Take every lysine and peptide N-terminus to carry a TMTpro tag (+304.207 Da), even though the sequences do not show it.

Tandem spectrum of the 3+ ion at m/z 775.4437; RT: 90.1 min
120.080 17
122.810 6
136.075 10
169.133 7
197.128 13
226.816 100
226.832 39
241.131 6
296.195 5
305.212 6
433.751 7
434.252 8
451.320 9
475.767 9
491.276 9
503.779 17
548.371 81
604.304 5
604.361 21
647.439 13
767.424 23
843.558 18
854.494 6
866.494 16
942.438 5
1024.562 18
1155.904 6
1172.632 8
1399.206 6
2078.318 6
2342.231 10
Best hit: EGIYVTGFFYPVVPK
P(correct): 99%
Next best: n/a
Modifications: only the fixed ones
Chemical formula: C102[13C]14H172N18[15N]4O27
Precursor mass error: -0.9 ppm
Intensity explained: 54%
Backbone bonds with an ion: 10 of 14
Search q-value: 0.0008
Neutral mass: 2323.309 Da
Residues whose order the peaks leave open: T6-G7, F8-Y10, P11-V12
Annotation:
ion	m/z
y1	451.320
y2	548.371
y3	647.439
y5	843.558
b1	434.252
b2	491.276
b3	604.361
b4	767.424
b5	866.494
b7	1024.562
internal-PV-28	169.133
internal-PV	197.128
internal-PVV	296.195
immonium F	120.080
immonium Y	136.075
cleaved tag	305.212

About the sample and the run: Proteolysis was carried out with trypsin. Source instrument: Orbitrap Fusion Lumos.